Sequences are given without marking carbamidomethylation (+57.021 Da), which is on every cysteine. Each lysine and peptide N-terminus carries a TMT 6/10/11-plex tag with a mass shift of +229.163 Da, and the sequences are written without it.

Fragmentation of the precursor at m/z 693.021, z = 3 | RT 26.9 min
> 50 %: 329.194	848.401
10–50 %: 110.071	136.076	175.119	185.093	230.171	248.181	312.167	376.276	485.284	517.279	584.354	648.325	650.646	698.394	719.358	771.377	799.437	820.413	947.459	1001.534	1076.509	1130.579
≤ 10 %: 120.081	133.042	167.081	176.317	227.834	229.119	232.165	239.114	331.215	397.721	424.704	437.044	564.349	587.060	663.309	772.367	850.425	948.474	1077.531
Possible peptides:
- TADMAEVETTTNVGVPGR 99%
Chemical formula: C83[13C]4H146N23[15N]O32S; Calculated mass: 2076.0360 Da; Matched intensity: 68%; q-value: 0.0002; Species: Homo sapiens; Observed mass: 2076.041 Da
Fragment annotation:
175.119  y1
229.119  int. EV
230.171  tag ion
312.167  y3-NH3
329.194  y3
331.215  b1
485.284  y5
517.279  b3
584.354  y6
648.325  b4
698.394  y7
719.358  b5
772.367  y15-NH3(2+)
799.437  y8
848.401  b6
947.459  b7
1001.534  y10
1076.509  b8
1130.579  y11

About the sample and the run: Organism: Homo sapiens. Sample conditions: material: vitreous humor. Digested with trypsin. Instrument: Orbitrap Exploris 480 (fragmentation by HCD).